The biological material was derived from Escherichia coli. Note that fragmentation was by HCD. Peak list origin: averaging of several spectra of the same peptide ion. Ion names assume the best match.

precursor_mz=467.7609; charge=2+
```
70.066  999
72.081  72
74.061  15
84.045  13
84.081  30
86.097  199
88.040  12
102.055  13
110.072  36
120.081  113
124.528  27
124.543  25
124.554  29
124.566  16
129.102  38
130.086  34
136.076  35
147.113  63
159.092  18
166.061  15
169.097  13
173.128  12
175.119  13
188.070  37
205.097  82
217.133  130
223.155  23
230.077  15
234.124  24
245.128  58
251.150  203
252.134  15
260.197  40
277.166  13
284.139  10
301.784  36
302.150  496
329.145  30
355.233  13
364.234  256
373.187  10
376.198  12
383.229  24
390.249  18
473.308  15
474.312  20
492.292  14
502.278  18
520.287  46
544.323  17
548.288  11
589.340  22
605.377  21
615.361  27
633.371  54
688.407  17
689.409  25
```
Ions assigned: immonium P = 70.07, immonium T = 74.06, immonium L/I = 86.10, immonium H = 110.07, immonium W = 159.09, int AP = 169.10, y1 = 205.10, a2 = 223.16, b2 = 251.15, y2-H2O = 284.14, y2 = 302.15, b3 = 364.23, y3 = 373.19, int LPTA = 383.23, b5-H2O = 544.32, a6 = 605.38, b6-H2O = 615.36, b6 = 633.37
Sequence: LHLPTAPW [99%]
Mods: none | Molecular formula: C46H67N11O10 | Monoisotopic mass: 933.5072 Da | Explained intensity: 68% | Order not shown by the fragments: L1-H2, P4-T5